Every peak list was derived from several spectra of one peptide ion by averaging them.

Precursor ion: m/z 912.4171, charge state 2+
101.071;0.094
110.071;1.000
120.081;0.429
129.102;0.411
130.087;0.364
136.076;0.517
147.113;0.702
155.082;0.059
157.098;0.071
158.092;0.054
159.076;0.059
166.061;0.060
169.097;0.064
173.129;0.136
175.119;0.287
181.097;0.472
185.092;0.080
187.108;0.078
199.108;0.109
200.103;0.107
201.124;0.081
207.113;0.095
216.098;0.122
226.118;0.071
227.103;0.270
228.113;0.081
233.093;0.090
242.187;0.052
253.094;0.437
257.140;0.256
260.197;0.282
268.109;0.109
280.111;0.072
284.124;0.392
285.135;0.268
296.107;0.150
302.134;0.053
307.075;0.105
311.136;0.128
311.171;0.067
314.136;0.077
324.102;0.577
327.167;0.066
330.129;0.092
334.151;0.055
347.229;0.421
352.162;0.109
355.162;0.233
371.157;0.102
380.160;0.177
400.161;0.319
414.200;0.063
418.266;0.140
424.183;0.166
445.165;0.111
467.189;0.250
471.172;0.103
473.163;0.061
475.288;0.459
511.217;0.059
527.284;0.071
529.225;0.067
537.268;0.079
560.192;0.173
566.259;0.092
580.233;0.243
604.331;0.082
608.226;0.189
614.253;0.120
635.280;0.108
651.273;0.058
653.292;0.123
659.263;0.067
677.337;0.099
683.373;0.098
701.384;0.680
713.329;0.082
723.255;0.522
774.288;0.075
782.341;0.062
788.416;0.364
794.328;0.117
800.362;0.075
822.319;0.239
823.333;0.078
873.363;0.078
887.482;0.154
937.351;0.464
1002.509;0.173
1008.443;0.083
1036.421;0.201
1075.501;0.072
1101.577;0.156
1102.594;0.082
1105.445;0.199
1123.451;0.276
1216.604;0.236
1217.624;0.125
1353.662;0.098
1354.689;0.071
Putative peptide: YC[Carbamidomethyl]FHDVDVSPEGASLK
P(correct): 99%
Calculated monoisotopic mass: 1822.8196 Da
Protein match: Xylose isomerase (xylA, P00944)
Residues whose order the peaks leave open: Y1-C2
Fragment annotation:
m/z 147.113: y1
m/z 260.197: y2
m/z 347.229: y3
m/z 418.266: y4
m/z 475.288: y5
m/z 604.331: y6
m/z 701.384: y7
m/z 788.416: y8
m/z 887.482: y9
m/z 1002.509: y10
m/z 1101.577: y11
m/z 1216.604: y12
m/z 1353.662: y13
m/z 677.337: y13^2+
m/z 324.102: b2
m/z 471.172: b3
m/z 608.226: b4
m/z 723.255: b5
m/z 822.319: b6
m/z 937.351: b7
m/z 1036.421: b8
m/z 1123.451: b9
m/z 129.102: y1-18
m/z 130.087: y1-17
m/z 242.187: y2-18
m/z 683.373: y7-18
m/z 1105.445: b9-18
m/z 296.107: a2
m/z 580.233: a4
m/z 794.328: a6
m/z 157.098: internal-SP-28
m/z 159.076: internal-AS
m/z 169.097: internal-VS-18
m/z 173.129: internal-SL-28
m/z 185.092: internal-SP
m/z 187.108: internal-VS
m/z 199.108: internal-PE-28
m/z 201.124: internal-SL
m/z 216.098: internal-GAS
m/z 227.103: internal-PE
m/z 253.094: internal-HD
m/z 257.140: internal-FH-28
m/z 284.124: internal-PEG
m/z 285.135: internal-FH
m/z 302.134: internal-DVS
m/z 314.136: internal-SPE
m/z 330.129: internal-DVD
m/z 352.162: internal-HDV
m/z 355.162: internal-PEGA
m/z 371.157: internal-SPEG
m/z 400.161: internal-FHD
m/z 445.165: internal-C[Carbamidomethyl]FH
m/z 467.189: internal-HDVD
m/z 560.192: internal-C[Carbamidomethyl]FHD
m/z 110.071: imm. H
m/z 120.081: imm. F
m/z 136.076: imm. Y
m/z 823.333: b6 13C
m/z 1102.594: y11 13C
m/z 1217.624: y12 13C

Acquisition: Sample origin: Escherichia coli. Frag. method: HCD.